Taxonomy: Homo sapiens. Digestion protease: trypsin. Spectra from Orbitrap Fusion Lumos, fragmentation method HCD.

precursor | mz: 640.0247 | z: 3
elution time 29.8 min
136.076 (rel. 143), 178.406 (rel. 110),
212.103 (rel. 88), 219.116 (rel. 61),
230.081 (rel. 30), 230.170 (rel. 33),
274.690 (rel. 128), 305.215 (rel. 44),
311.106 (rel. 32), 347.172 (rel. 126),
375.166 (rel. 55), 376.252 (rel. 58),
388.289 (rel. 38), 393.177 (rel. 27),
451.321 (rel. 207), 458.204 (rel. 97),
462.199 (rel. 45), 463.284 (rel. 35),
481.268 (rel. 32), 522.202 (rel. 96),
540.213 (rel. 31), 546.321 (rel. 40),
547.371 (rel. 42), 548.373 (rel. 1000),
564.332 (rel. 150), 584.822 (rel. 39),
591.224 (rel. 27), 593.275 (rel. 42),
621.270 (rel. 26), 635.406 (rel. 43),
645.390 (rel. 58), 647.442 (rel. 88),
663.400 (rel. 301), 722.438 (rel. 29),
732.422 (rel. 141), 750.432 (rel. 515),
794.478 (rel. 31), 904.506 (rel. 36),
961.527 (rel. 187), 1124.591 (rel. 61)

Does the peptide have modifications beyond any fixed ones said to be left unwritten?
Yes, this peptide carries a TMTpro tag on the N-terminus, oxidation on M10 and a TMTpro tag on K13.

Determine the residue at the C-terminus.
Lysine (K)

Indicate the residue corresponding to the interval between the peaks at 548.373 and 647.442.
The peaks are 99.069 apart, matching valine (V) with residue mass 99.068.

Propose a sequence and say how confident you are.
{"[TMTpro]-ASTVSPGGYM[Oxidation]VPK[TMTpro]": "high, 99%"}

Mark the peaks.
  136.076 Y immonium
  212.103 int. PGG
  274.690 y2^2
  305.215 cleaved tag
  311.106 int. YM[Oxidation]
  375.166 int. PGGY
  376.252 b1
  451.321 y1
  463.284 b2
  522.202 int. PGGYM[Oxidation]
  546.321 b3-H2O
  548.373 y2
  564.332 b3
  584.822 y8^2
  621.270 int. PGGYM[Oxidation]V
  635.406 a4
  645.390 b4-H2O
  647.442 y3
  663.400 b4
  722.438 a5
  732.422 b5-H2O
  750.432 b5
  794.478 y4
  904.506 b7
  961.527 b8
  1124.591 b9

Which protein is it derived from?
Transcription factor Gibbin (AHDC1, Q5TGY3), residues 1060 to 1072.